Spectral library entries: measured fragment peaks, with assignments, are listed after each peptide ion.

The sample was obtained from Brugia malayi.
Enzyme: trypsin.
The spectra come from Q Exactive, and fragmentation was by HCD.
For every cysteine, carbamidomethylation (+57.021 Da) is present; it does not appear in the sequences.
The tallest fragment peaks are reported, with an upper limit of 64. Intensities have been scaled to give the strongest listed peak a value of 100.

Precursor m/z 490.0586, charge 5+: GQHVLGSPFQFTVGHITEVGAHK
101.071 8 imm Q
110.071 100 imm H
120.080 82 imm F
129.102 12 y(1)-H2O
130.086 6 y(1)-NH3
136.075 10
147.112 5 y(1)
155.092 5
156.076 11
165.101 5
167.092 11 internal GH-CO
175.118 4
195.087 11 internal GH
209.102 5 internal AH
209.138 6 internal HV-CO
217.132 11 internal PF-CO
221.127 4
223.154 6
231.098 5 internal TE
231.111 8
237.134 7 internal HV
245.127 6 internal PF
249.097 5
266.124 5 internal QH
266.161 5 y(2)-H2O
284.133 5
284.170 10 y(2)
294.155 7 internal VGH
305.134 11 b(3)-H2O
323.144 14 b(3)
326.180 5
333.276 4
340.179 4 b(7)++
373.186 6 internal PFQ
379.699 6 b(8)-H2O++
388.704 6 b(8)++
394.217 6 y(4)-H2O
412.229 11 y(4)
422.211 6 b(4)
442.732 6
442.984 5
496.266 5 y(9)++
496.593 5
502.930 6
511.295 5 y(5)
515.773 5 y(10)-H2O++
520.247 5
524.776 8 y(10)++
535.298 8 b(5)
574.311 11 y(11)++
580.281 4
589.974 7 y(16)+++
590.308 14 y(16)+++ isotope
592.316 7 b(6)
624.836 5 y(12)++
661.336 4 b(7)-H2O
679.346 15 b(7)
698.366 5 y(13)++
698.868 9
741.385 11 y(7)
762.401 4 y(14)++
854.463 10 y(8)
1402.627 5
2032.054 5
Posterior probability: 0.99